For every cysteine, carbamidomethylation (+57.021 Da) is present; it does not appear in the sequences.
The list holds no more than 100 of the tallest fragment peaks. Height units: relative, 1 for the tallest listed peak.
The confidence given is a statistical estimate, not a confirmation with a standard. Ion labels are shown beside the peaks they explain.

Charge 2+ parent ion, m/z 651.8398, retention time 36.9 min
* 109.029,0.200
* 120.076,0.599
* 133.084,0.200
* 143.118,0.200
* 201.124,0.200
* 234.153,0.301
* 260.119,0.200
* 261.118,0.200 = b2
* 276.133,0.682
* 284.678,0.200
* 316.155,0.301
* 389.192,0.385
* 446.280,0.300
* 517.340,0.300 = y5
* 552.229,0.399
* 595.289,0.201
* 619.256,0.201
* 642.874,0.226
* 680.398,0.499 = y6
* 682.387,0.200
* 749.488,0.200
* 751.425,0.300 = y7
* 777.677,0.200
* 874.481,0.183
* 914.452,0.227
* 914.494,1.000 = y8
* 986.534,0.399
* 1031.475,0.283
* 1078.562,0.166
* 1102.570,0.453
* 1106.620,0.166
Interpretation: [Acetyl]-AFQYAYAIVSK
How sure: 0.99
Other candidates: none close
Chemical formula: C63H91N13O17 | Explained intensity: 24% | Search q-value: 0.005 | Taxon: Opisthorchis viverrini | Observed mass: 1301.665 Da | Order not fixed by the main ion series: A1-F2, A7-K11

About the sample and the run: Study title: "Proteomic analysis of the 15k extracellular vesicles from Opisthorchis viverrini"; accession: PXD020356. organism=Opisthorchis viverrini. 15k EVs trypsin-shaved for surface peptides; sonicated to release cargo; pellet solubilised in Triton X-100/SDS for membrane proteins; SDS-PAGE in-gel digestion; Zip-Tip desalting; nanoLC C18 3-40% acetonitrile gradient; TripleTOF 6600 positive-mode IDA. Conditions of this sample: material: extracellular vesicles pelleting at 15,000 g (microvesicles); extract: EV cargo (luminal) proteins. Enzyme used for proteolysis: trypsin. The instrument used was TripleTOF 6600.